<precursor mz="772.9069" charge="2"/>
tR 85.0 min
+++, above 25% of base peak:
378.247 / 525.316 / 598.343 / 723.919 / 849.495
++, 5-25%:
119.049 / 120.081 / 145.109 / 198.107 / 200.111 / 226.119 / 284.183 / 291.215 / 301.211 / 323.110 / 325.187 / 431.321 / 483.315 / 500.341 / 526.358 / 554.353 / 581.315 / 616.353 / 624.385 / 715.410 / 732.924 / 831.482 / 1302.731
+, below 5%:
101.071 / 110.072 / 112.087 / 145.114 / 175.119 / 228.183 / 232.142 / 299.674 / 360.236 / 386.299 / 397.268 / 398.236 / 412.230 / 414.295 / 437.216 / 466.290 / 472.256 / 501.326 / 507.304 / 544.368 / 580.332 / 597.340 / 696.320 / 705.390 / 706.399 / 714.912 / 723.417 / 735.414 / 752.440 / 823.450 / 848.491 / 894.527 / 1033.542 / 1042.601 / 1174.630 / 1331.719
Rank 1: (itraq4)-RIS(ph)DPQVFSK(itraq4)
Confidence: almost certain, 99%
Theoretical neutral mass: 1543.8003 Da
Mass error: -0.7 ppm
Share of listed intensity explained: 67%
Cleavages seen: 8 of 9
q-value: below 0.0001
Source protein: Filamin A-interacting protein 1-like (Filip1l, Q6P6L0)
Neutral mass: 1543.799 Da
Residues the ladder does not order: S3-D4
Peak identities: imm Q (101.071), imm R-NH3 (112.087), imm F (120.081), whole tag (145.109), PQ internal (226.119), y1 (291.215), b1 (301.211), PQV internal (325.187), y2-H2O (360.236), y2 (378.247), a2 (386.299), b2-NH3 (397.268), b6-H3PO4++ (412.230), b2 (414.295), PQVF internal (472.256), b3-H3PO4 (483.315), y3-H2O (507.304), y3 (525.316), b4-H3PO4 (598.343), y4 (624.385), b4 (696.320), p-H3PO4++ (723.919), y5-NH3 (735.414), y5 (752.440), b6-H3PO4 (823.450), y6-H2O (831.482), y6 (849.495), y8-H3PO4 (1033.542)

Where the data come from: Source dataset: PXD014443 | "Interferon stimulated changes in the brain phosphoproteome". The material is from Mus musculus. The sample: material: primary astrocytes; extract: singly phosphorylated peptides; fraction: 2. For digestion, trypsin was used. Recorded on Q Exactive.